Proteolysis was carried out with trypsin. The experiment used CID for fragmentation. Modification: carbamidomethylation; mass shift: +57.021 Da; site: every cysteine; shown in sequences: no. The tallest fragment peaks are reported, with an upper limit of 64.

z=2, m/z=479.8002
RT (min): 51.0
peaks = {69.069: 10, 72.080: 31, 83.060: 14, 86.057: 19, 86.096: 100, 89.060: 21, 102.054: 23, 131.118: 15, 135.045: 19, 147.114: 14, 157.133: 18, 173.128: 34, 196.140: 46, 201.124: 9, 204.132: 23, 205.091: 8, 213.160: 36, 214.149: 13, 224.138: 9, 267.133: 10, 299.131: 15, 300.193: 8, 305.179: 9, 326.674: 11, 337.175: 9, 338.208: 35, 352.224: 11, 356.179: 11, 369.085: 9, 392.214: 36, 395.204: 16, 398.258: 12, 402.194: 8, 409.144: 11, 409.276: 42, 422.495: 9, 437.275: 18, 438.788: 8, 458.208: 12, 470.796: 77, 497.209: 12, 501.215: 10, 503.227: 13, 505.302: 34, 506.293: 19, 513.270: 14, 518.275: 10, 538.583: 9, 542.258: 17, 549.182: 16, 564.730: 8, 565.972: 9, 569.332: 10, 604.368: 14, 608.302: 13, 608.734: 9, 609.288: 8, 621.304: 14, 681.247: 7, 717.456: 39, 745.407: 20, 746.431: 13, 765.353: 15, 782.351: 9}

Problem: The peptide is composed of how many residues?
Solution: Its length is 9 residues.

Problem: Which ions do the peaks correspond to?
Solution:
147.11,y1
204.13,y2
305.18,y3
392.21,y4
505.30,y5
604.37,y6
717.46,y7
224.14,b2-H2O
338.21,b3-NH3
437.28,b4-NH3
470.80,parent-H2O++
300.19,int(VLS)
72.08,imm V
86.10,imm L/I

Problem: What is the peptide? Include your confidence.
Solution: QILVLSTGK - confident, 99%

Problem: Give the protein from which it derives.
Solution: Acyl-CoA synthetase (faa1, I3R642), residues 514 to 522.

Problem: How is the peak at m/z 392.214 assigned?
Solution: For m/z 392.214, the assignment is y4: the last 4 residues (STGK), charge 1+.

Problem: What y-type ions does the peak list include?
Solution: y1, y2, y3, y4, y5, y6 and y7.